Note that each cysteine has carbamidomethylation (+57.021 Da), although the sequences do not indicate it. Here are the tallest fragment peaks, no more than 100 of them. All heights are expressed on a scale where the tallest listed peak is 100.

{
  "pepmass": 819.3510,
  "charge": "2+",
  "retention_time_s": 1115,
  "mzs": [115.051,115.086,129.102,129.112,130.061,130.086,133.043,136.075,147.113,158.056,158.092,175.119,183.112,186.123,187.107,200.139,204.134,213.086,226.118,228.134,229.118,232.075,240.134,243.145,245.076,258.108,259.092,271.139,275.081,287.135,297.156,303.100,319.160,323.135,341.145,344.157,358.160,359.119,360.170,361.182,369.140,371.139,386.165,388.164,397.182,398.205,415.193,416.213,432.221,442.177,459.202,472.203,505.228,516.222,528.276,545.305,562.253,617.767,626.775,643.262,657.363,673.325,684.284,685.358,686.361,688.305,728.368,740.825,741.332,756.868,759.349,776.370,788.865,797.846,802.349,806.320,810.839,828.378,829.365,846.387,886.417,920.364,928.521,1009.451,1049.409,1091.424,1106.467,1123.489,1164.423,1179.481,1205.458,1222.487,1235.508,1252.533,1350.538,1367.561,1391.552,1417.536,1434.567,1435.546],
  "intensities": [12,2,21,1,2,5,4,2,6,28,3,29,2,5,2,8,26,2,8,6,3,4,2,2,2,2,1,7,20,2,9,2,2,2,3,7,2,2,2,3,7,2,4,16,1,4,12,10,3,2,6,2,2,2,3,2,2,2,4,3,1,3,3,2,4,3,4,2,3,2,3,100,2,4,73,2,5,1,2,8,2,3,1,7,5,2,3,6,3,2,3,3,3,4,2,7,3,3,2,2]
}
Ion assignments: 147.113 -> y_1 | 204.134 -> y_2 | 319.160 -> y_3 | 416.213 -> y_4 | 686.361 -> y_6 | 846.387 -> y_7 | 1009.451 -> y_8 | 505.228 -> y_8^2 | 1123.489 -> y_9 | 562.253 -> y_9^2 | 1252.533 -> y_10 | 626.775 -> y_10^2 | 1367.561 -> y_11 | 684.284 -> y_11^2 | 740.825 -> y_12^2 | 158.056 -> b_1 | 271.139 -> b_2 | 386.165 -> b_3 | 1222.487 -> b_9 | 1434.567 -> b_11 | 129.102 -> y_1-H2O | 130.086 -> y_1-NH3 | 186.123 -> y_2-H2O | 187.107 -> y_2-NH3 | 398.205 -> y_4-H2O | 828.378 -> y_7-H2O | 829.365 -> y_7-NH3 | 1106.467 -> y_9-NH3 | 1235.508 -> y_10-NH3 | 617.767 -> y_10-H2O^2 | 1350.538 -> y_11-NH3 | 369.140 -> b_3-NH3 | 1091.424 -> b_8-NH3 | 1205.458 -> b_9-NH3 | 1417.536 -> b_11-NH3 | 130.061 -> a_1 | 243.145 -> a_2 | 810.839 -> precursor-NH3^2 | 358.160 -> internal-LDE | 359.119 -> internal-DEN | 472.203 -> internal-LDEN | 129.112 -> imm(R) | 133.043 -> imm(C(cam)) | 136.075 -> imm(Y) | 741.332 -> y_12^2 13C
Assignment: [Carbamyl]-NLDENYCRNPDGK
Confidence: 99%
Other contenders: -
Mods: carbamylation on the N-terminus; Formula: C65H100N22O26S; Calculated monoisotopic mass: 1636.6900 Da; Precursor error: -1.5 ppm; Cleavages seen: 11 of 12; Source protein: Plasminogen (PLG, P00747); Location: 318-330; Protein's organism: Homo sapiens; Precursor neutral mass: 1636.687 Da

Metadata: Species of origin: Homo sapiens. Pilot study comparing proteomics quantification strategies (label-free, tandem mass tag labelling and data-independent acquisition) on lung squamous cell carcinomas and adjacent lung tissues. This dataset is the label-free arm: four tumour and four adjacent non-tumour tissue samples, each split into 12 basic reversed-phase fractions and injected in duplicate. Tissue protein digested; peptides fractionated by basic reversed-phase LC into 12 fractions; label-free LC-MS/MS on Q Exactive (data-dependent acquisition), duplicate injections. Experimental condition: material: lung tissue; clinical group: adjacent non-tumor lung; method: label-free LC-MS/MS, Q Exactive, basic reversed-phase fractionation; fraction: bRPLC fraction 09. The proteins underwent trypsin digestion. Ion dissociation was performed by HCD.